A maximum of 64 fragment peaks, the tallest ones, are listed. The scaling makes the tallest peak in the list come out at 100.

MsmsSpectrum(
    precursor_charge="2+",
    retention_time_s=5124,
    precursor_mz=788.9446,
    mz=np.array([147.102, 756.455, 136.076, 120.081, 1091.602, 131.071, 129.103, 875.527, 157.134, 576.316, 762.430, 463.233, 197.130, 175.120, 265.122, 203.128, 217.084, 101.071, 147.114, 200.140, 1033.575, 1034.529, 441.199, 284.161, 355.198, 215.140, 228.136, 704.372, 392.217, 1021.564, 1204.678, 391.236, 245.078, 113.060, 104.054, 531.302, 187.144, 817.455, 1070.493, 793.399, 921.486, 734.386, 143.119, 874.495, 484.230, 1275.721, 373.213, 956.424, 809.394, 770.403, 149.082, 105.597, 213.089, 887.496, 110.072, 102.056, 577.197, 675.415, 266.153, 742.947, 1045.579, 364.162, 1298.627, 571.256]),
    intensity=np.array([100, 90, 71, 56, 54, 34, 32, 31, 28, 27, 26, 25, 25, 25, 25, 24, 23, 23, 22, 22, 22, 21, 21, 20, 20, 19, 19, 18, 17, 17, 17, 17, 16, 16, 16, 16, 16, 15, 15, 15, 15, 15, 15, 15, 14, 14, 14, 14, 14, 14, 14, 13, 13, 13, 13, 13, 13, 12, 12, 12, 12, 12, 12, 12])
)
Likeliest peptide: LTSALSELSGLISSAK (99%)
Modifications: none | Formula: C68H121N17O25 | Theoretical neutral mass: 1575.8720 Da | Bonds covered: 9 of 15 | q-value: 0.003 | From protein: Cytochrome b-c1 complex subunit 2, mitochondrial (QCR2, P07257) | Residues: 260-275 | Species: Saccharomyces cerevisiae | Peptide ends: one end was not made by the enzyme | Residues whose order the peaks leave open: L1-T2, S6-E7, G10-I12, S13-A15
Peak labels:
mz,ion
102.056,immonium E
129.103,y1-H2O
147.114,y1
187.144,a2
197.130,b2-H2O
200.140,y2-H2O
215.140,b2
284.161,b3-H2O
355.198,b4-H2O
373.213,b4
392.217,y4
675.415,y7
762.430,y8
875.527,y9
1091.602,y11
1204.678,y12
1275.721,y13

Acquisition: The biological material was derived from Saccharomyces cerevisiae. Percoll-gradient purified mitochondria from YPGlyA-grown cells, guanidine lysis, acetone precipitation, tryptic digestion; Evosep One with Orbitrap Exploris 480, DDA positive mode; searches include phosphoadenosine (HKSTY) and phosphorylation variable modifications. Conditions of this sample: material: mitochondria; genotype: wild type; method: Orbitrap Exploris 480, DDA positive mode. Proteins were digested with trypsin. Fragmented using HCD.